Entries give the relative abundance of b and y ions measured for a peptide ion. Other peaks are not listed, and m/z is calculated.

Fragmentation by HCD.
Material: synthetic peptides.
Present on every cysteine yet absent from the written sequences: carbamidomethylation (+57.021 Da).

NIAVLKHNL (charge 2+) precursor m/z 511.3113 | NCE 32
132.1019   16.0 "y1"
228.1343   77.0 "b2"
246.1448   10.0 "y2"
299.1714   39.0 "b3"
362.2292   7.0 "y6^2+"
383.2037   82.0 "y3"
388.7425   6.0 "b7^2+"
397.7478   18.0 "y7^2+"
445.7640   5.0 "b8^2+"
454.2898   3.0 "y8^2+"
511.2987   100.0 "y4"
624.3828   41.0 "y5"
723.4512   30.0 "y6"
776.4777   8.0 "b7"
794.4883   94.0 "y7"

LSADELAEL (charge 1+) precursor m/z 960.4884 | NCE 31
201.1234   17.0 "b2"
272.1605   10.0 "b3"
332.1816   6.0 "y3"
387.1874   43.0 "b4"
445.2657   5.0 "y4"
516.2300   100.0 "b5"
629.3141   34.0 "b6"
700.3512   21.0 "b7"
829.3938   10.0 "b8"

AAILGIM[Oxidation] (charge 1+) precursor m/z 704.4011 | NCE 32
143.0815   3.0 "b2"
166.0532   100.0 "y1"
256.1656   56.0 "b3"
279.1373   40.0 "y2"
336.1588   32.0 "y3"
426.2711   60.0 "b5"
449.2428   42.0 "y4"
539.3552   7.0 "b6"
562.3269   5.0 "y5"

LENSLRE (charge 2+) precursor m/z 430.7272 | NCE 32
243.1339   18.0 "b2"
304.1616   6.0 "y2"
417.2456   7.0 "y3"
504.2776   17.0 "y4"
618.3206   100.0 "y5"
747.3632   56.0 "y6"

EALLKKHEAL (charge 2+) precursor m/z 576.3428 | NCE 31
132.1019   21.0 "y1"
201.0870   100.0 "b2"
203.1390   41.0 "y2"
314.1711   88.0 "b3"
469.2405   40.0 "y4"
475.2769   32.0 "b8^2+"
476.3029   73.0 "y8^2+"
510.7955   85.0 "b9^2+"
511.8215   56.0 "y9^2+"
597.3355   34.0 "y5"
725.4304   88.0 "y6"
820.5040   33.0 "b7"
838.5145   78.0 "y7"

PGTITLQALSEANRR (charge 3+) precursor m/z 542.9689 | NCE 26
155.0815   15.0 "b2"
256.1292   15.0 "b3"
369.2133   5.0 "b4"
458.7516   2.5 "y8^2+"
470.2609   2.5 "b5"
522.7809   7.5 "y9^2+"
579.3229   15.0 "y10^2+"
629.8467   67.5 "y11^2+"
686.3888   30.0 "y12^2+"
736.9126   50.0 "y13^2+"
765.4233   100.0 "y14^2+"

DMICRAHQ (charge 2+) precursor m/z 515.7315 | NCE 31
147.0764   50.0 "y1"
247.0747   42.0 "b2"
284.1353   14.0 "y2"
392.6978   18.0 "y6^2+"
442.6969   16.0 "b7^2+"
458.2180   22.0 "y7^2+"
511.2736   12.0 "y4"
671.3042   100.0 "y5"
676.2905   17.0 "b5"
747.3276   34.0 "b6"
784.3882   82.0 "y6"
884.3865   39.0 "b7"

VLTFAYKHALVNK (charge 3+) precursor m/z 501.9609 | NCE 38
131.0815   1.0 "y2^2+"
147.1128   63.0 "y1"
213.1598   64.0 "b2"
261.1557   100.0 "y2"
314.2074   7.0 "b3"
341.2057   13.0 "y6^2+"
360.2242   28.0 "y3"
405.2532   11.0 "y7^2+"
473.3082   20.0 "y4"
480.7687   2.0 "b8^2+"
486.7849   14.0 "y8^2+"
516.2873   2.0 "b9^2+"
522.3035   21.0 "y9^2+"
544.3453   28.0 "y5"
595.8376   17.0 "y10^2+"
622.3635   7.0 "b11^2+"
646.3615   19.0 "y11^2+"
681.4042   44.0 "y6"
702.9036   3.0 "y12^2+"
809.4992   19.0 "y7"
972.5625   13.0 "y8"
1031.5673   6.0 "b9"
1043.5996   17.0 "y9"
1144.6514   2.0 "b10"
1190.6681   3.0 "y10"

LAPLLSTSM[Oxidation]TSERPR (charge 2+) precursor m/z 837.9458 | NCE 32
175.1190   32.5 "y1"
185.1284   12.5 "b2"
272.1717   35.0 "y2"
282.1812   35.0 "b3"
395.2653   22.5 "b4"
428.2728   27.5 "y3"
508.3493   15.0 "b5"
640.8168   7.5 "y11^2+"
644.3475   15.0 "y5"
745.3951   10.0 "y6"
745.8852   100.0 "y13^2+"
781.4037   22.5 "y14^2+"
892.4305   5.0 "y7"
979.4626   7.5 "y8"
1080.5103   7.5 "y9"
1167.5422   17.5 "y10"
1393.7104   5.0 "y12"
1403.7198   7.5 "b13"